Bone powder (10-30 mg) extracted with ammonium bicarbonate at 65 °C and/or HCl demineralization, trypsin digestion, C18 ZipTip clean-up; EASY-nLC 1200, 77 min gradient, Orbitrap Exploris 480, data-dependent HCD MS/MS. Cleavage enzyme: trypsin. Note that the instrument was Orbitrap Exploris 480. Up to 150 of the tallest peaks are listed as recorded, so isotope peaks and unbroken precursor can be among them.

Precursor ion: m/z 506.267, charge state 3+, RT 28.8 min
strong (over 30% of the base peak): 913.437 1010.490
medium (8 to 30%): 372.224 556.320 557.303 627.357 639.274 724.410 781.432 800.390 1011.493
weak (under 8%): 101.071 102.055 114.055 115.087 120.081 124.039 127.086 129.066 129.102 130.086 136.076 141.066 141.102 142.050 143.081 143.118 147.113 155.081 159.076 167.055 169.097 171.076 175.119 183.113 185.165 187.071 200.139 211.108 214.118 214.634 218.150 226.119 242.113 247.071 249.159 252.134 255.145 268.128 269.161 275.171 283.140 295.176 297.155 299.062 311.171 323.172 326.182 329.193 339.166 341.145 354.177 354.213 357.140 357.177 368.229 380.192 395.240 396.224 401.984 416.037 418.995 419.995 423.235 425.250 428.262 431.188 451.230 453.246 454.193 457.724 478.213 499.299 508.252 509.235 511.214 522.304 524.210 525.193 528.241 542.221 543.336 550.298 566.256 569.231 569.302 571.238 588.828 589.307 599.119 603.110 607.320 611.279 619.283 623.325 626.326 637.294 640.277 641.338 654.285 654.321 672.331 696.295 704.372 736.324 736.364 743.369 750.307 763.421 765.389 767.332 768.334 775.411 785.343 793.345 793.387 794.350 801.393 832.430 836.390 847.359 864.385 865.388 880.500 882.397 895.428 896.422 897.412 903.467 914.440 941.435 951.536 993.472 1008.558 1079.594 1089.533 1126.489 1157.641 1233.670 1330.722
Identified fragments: imm(E) at 102.055 | a2 at 159.076 | y1 at 175.119 | b2 at 187.071 | y4^2 at 214.634 | y2-17 at 255.145 | y3 at 329.193 | b4 at 341.145 | y4 at 428.262 | y5 at 499.299 | b6 at 509.235 | y6 at 556.320 | b7 at 566.256 | y14^2 at 588.828 | b8-18 at 619.283 | y7 at 627.357 | b8 at 637.294 | y8 at 724.410 | b9 at 736.364 | a10 at 765.389 | y9 at 781.432 | b10 at 793.387 | y10 at 880.500 | y11 at 951.536 | y12 at 1008.558 | y13 at 1079.594 | b14 at 1089.533 | y15 at 1233.670 | y16 at 1330.722
Matches:
#1 GEPGPAGAVGPAGAVGPR | almost certain, 99%
Modified residues: none; Molecular formula: C65H105N21O21; Backbone bonds with an ion: 15 of 17; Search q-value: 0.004; Protein: Collagen type I alpha 2 chain (COL1A2, A0A8C6E6G6); Location: 977-994; Precursor neutral mass: 1515.779 Da